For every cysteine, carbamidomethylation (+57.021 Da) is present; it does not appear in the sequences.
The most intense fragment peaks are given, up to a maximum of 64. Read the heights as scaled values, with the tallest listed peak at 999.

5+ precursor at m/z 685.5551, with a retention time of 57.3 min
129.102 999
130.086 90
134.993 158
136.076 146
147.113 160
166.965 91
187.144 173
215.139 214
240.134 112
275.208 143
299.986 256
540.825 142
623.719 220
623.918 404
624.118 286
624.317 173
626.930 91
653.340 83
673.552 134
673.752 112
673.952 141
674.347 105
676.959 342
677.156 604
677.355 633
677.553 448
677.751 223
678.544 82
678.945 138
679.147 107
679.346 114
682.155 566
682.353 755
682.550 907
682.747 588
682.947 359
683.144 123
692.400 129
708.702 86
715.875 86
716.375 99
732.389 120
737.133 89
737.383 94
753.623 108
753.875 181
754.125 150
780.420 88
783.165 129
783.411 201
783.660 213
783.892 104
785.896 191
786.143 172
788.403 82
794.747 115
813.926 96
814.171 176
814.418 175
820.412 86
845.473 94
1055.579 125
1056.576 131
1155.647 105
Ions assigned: 147.113 [y(1)], 275.208 [y(2)], 732.389 [y(6)], 845.473 [y(7)], 715.875 [y(12)^2], 708.702 [y(18)^3], 129.102 [y(1)-H2O], 130.086 [y(1)-NH3], 682.155 [precursor-NH3^5], 136.076 [imm Y], 682.353 [precursor-NH3^5 M+1], 682.550 [precursor-NH3^5 M+2], 682.747 [precursor-NH3^5 M+3], 716.375 [y(12)^2 M+1]
Peptide: (carb)-KLKGTEDEVEKYSESVKEAQEKLEQAEKK 0.60
Neutral mass: 3422.739 Da

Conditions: The sample derives from Homo sapiens. The sample: run type: fraction series; material: ureter tissue; clinical group: healthy; extract: whole tissue protein extract, OFFGel isoelectric focusing prefractionation, tryptic digest; method: Q Exactive, 120 min reversed-phase gradient, DDA; fraction: OFFGel fraction 2. Digestion enzyme: trypsin. Fragment ions were generated by HCD.